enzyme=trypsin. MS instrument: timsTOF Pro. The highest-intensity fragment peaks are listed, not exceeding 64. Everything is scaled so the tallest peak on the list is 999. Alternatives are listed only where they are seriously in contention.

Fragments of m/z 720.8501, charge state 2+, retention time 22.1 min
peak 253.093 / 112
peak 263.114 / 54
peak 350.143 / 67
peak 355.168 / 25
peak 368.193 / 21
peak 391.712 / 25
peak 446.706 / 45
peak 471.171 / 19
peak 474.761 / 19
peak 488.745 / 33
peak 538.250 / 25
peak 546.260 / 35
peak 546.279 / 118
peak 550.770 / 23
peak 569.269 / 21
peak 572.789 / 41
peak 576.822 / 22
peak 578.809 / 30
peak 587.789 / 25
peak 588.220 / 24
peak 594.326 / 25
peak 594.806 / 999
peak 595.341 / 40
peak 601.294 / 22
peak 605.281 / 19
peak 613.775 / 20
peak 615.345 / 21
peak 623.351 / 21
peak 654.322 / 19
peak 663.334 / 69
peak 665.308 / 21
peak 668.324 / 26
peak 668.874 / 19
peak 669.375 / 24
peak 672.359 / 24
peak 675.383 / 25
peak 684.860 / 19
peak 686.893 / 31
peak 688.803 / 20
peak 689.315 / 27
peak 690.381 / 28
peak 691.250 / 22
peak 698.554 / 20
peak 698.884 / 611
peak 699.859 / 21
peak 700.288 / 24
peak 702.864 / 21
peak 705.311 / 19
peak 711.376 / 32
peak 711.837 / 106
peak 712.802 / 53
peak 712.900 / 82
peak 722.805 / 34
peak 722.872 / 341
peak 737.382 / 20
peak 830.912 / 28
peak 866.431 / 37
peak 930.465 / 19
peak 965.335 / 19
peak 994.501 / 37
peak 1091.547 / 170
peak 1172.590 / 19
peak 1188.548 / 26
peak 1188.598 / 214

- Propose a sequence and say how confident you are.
  * DHPPQDQTFVTR [high]

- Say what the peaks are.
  {"b2": 253.093, "b3": 350.143, "y8-H2O++": 488.745, "y9++": 546.279, "y10++": 594.806, "y5": 623.351, "y11-H2O++": 654.322, "y11++": 663.334, "prec-H2O++": 711.837, "y7": 866.431, "y8": 994.501, "y9": 1091.547, "y10": 1188.598}